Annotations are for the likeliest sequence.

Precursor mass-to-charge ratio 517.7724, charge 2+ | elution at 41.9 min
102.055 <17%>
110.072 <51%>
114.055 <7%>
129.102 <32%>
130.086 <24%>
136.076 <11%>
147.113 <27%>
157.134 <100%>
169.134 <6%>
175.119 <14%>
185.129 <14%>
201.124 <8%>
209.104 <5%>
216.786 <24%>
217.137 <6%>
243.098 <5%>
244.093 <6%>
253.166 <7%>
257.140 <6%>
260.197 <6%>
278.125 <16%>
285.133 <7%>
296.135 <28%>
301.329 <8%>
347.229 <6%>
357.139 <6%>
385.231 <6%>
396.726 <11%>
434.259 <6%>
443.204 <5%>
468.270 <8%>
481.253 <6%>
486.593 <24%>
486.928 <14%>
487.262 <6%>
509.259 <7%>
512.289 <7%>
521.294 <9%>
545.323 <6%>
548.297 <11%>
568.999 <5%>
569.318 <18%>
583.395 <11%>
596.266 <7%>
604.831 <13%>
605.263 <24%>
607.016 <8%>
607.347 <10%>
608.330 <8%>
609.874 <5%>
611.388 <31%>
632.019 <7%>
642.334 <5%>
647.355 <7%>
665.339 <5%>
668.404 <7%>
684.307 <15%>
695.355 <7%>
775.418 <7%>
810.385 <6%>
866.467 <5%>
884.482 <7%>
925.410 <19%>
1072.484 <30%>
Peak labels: 175.119 y1 +R, 396.726 y6++, 114.055 b1 +[+42.0106]-A, 243.098 b2 +E, 357.139 b3 +N, 385.231 y3-NH3, 548.297 y4-NH3, 775.418 y6-NH3, 509.259 parent-NH3++, 102.055 Imm-E, 136.076 Imm-Y
Peptide candidates:
  [+42.0106]-AENLYRAR [very likely]
Calculated monoisotopic mass: 1033.5305 Da
Error: -0.2 ppm
Cleavages seen: 4 of 7
Protein match: Alpha-1,3/1,6-mannosyltransferase ALG2 (Alg2, Q9DBE8)
Taxon: Mus musculus
Likely co-fragmented peptide: AISAHFDDSSSSSLK (3+), giving 147.113 y1, 185.129 b2, 260.197 y2, 347.229 y3, 434.259 y4, 521.294 y5, 608.330 y6, 695.355 y7, 810.385 y8, 925.410 y9, 1072.484 y10

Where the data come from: Sampled organism(s): Mus musculus. Sample details: strain: C57BL/10J; extract: SDS lysate, MED FASP LysC and trypsin digest. Proteins were cut into peptides with trypsin. Spectra were recorded on Q Exactive HF using HCD fragmentation.